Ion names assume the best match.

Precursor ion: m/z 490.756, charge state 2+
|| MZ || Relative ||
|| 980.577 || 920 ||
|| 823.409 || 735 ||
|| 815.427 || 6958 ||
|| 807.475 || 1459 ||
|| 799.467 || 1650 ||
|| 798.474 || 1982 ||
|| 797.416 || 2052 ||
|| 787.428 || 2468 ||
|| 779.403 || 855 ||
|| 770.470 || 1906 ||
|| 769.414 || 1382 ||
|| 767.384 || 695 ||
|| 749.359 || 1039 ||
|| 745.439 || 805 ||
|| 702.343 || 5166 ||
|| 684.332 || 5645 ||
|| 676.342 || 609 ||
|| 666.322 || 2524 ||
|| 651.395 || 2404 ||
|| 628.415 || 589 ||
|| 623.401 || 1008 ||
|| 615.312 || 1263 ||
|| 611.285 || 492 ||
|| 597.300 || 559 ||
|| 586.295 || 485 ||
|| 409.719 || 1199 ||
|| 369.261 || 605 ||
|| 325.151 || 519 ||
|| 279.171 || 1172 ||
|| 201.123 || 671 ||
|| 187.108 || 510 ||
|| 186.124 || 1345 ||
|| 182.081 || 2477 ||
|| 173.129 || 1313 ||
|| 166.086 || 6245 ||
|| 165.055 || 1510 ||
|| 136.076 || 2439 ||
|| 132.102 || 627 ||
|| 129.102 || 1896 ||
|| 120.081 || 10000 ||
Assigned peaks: 166.086 -> y1, 279.171 -> y2, 186.124 -> b2, 615.312 -> b7, 702.343 -> b8, 815.427 -> b9, 597.300 -> b7-H2O, 684.332 -> b8-H2O, 797.416 -> b9-H2O, 787.428 -> a9, 173.129 -> internal SL-CO, 201.123 -> internal SL, 120.081 -> imm F
Top candidate: GKSSGPTSLF (90%)
Molecular formula: C43H69N11O15 | Calculated monoisotopic mass: 979.4975 Da | Share of listed intensity explained: 57% | Bonds covered: 4 of 9 | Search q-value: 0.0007 | From protein: Heterogeneous nuclear ribonucleoprotein U (HNRNPU, Q00839) | Taxon: Homo sapiens

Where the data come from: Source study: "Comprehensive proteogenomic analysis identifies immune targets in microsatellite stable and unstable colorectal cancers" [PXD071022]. organism=Homo sapiens. Sample details: material: primary tumor tissue (colon); clinical group: colorectal adenocarcinoma; extract: HLA class I peptides (W6/32 immunoprecipitation). No protease digestion was performed before the peptides were measured. The mass spectrometer was Orbitrap Ascend.